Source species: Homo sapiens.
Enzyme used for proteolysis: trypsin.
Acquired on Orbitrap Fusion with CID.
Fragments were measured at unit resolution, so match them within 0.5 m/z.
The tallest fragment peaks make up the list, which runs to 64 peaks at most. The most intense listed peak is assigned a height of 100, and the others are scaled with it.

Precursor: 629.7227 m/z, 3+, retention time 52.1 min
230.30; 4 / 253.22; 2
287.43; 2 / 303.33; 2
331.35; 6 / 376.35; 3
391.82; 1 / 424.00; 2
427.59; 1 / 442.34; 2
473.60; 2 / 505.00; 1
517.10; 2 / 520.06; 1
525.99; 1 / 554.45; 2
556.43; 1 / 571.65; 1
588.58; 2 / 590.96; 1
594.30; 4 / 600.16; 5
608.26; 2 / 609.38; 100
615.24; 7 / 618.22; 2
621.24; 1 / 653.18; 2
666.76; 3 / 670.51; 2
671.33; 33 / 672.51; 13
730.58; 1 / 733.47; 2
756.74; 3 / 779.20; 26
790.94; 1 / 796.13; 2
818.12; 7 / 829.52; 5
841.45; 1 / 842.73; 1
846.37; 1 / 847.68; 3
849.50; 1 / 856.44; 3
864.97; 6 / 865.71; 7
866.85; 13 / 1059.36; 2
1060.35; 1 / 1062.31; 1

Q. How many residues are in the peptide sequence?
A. 11 amino acid residues.

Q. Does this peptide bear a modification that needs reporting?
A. Yes, the peptide is modified: a TMT 6/10/11-plex tag on the N-terminus, a TMT 6/10/11-plex tag on K10 and a TMT 6/10/11-plex tag on K11.

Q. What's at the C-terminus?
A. Lysine (K).

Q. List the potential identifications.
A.
  [TMT6plex]-TPQDPSSVLK[TMT6plex]K[TMT6plex] (prob. 0.99)

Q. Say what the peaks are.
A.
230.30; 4 none / 253.22; 2 none
287.43; 2 none / 303.33; 2 none
331.35; 6 b1+ / 376.35; 3 y1+
391.82; 1 none / 424.00; 2 none
427.59; 1 none / 442.34; 2 none
473.60; 2 none / 505.00; 1 none
517.10; 2 y5++ / 520.06; 1 none
525.99; 1 none / 554.45; 2 none
556.43; 1 none / 571.65; 1 none
588.58; 2 none / 590.96; 1 none
594.30; 4 none / 600.16; 5 none
608.26; 2 none / 609.38; 100 y7++
615.24; 7 none / 618.22; 2 none
621.24; 1 none / 653.18; 2 none
666.76; 3 y8++ / 670.51; 2 none
671.33; 33 b4+ / 672.51; 13 b4+ 13C
730.58; 1 none / 733.47; 2 y2+
756.74; 3 b10++ / 779.20; 26 y10++
790.94; 1 none / 796.13; 2 none
818.12; 7 none / 829.52; 5 y3-NH3+
841.45; 1 none / 842.73; 1 none
846.37; 1 none / 847.68; 3 none
849.50; 1 none / 856.44; 3 none
864.97; 6 none / 865.71; 7 none
866.85; 13 none / 1059.36; 2 none
1060.35; 1 none / 1062.31; 1 none

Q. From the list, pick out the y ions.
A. y1, y2, y5, y7, y8 and y10.

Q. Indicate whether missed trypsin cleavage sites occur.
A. Cleavage did not occur after K10; the total is 1.

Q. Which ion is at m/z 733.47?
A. It is y2+ at m/z 733.47: the last 2 residues (KK), charge 1+.

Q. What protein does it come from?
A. Guanine nucleotide-binding protein-like 1 (GNL1, P36915), residues 263 to 273.